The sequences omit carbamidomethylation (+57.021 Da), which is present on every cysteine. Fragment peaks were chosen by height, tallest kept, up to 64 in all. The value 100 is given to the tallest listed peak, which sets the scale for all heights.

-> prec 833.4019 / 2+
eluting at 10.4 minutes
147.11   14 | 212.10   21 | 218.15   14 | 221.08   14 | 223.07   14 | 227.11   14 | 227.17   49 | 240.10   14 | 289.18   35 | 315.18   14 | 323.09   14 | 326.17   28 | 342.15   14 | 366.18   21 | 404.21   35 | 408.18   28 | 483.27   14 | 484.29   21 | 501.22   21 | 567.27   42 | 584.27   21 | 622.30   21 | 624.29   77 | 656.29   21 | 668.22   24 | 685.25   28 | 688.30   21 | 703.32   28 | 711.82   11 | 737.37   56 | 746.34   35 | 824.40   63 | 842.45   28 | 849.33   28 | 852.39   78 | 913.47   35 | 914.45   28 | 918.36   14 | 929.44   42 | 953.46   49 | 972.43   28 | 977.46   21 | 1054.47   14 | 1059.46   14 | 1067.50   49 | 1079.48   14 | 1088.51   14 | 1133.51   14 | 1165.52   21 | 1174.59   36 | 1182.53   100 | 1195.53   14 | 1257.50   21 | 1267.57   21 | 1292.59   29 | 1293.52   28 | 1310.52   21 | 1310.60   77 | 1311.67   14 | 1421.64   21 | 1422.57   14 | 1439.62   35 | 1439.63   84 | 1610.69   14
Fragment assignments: [(147.11, "y1"), (218.15, "y2"), (289.18, "y3"), (404.21, "y4"), (567.27, "y5"), (624.29, "y6"), (737.37, "y7"), (852.39, "y8"), (953.46, "y9"), (1067.50, "y10"), (1182.53, "y11"), (1310.60, "y12"), (1439.63, "y13"), (227.17, "b2"), (1165.52, "y11-NH3"), (1292.59, "y12-H2O"), (1421.64, "y13-H2O"), (1422.57, "y13-NH3"), (711.82, "y13-NH3++"), (824.40, "precursor-H2O++")]
Call: LLEQDNTDLGYDAAK
Posterior probability: 0.99
Monoisotopic mass: 1664.7893 Da; Precursor error: -0.1 ppm; Share of listed intensity explained: 49%; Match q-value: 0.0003; Precursor neutral mass: 1664.789 Da

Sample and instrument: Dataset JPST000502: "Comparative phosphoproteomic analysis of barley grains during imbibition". Sample details: organism: Hordeum vulgare; strain: Golden Promise; material: embryo; extract: phosphopeptide enrichment (HAMMOC, titania). Protease for the digest: trypsin. Tandem mass spectra were obtained on TripleTOF 5600.